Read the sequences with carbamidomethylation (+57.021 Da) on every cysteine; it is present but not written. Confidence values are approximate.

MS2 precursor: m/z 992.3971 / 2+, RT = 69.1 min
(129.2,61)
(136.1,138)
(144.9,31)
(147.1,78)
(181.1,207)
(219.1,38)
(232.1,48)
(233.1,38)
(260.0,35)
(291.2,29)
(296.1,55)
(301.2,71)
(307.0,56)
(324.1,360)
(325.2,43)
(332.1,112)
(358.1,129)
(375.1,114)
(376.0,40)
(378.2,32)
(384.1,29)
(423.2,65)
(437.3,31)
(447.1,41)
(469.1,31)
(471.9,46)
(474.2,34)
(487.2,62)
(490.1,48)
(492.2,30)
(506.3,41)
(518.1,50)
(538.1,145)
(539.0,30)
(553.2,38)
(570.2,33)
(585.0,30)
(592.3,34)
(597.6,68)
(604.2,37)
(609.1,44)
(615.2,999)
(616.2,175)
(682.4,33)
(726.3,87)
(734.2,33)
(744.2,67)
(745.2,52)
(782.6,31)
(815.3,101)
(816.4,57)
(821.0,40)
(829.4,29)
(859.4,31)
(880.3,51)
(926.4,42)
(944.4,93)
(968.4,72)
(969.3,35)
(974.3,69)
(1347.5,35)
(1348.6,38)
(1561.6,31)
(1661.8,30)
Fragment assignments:
y1 147.1
y3 301.2
y4 358.1
y5 518.1
y6 615.2
y7 744.2
y8 815.3
y9 944.4
y12 1347.5
y14 1561.6
b2 324.1
b3 423.2
b4 538.1
b7 880.3
y7-H2O 726.3
y9-H2O 926.4
b2-NH3 307.0
b6-NH3 734.2
a2 296.1
a5 609.1
b4 iso1 539.0
y6 iso1 616.2
y8 iso1 816.4
Peptide: YCVDVNECEAEPCGPGK (99%)
Modifications: only the fixed ones
Theoretical neutral mass: 1982.7808 Da
Precursor mass error: -0.6 ppm
Order not shown by the fragments: Y1-C2, N6-E7, P15-G16

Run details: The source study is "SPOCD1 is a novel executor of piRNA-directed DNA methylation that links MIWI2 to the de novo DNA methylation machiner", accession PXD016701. The sample analysed here came from Mus musculus. The sample: material: foetal testis; time: embryonic day 16.5; genotype: Spocd1 HA-tagged (Spocd1HA/+); treatment: benzonase; extract: anti-HA immunoprecipitation. Protease: trypsin. Acquisition details: instrument Orbitrap Fusion Lumos, fragmentation HCD. MS2 resolution: low (0.5 m/z tolerance).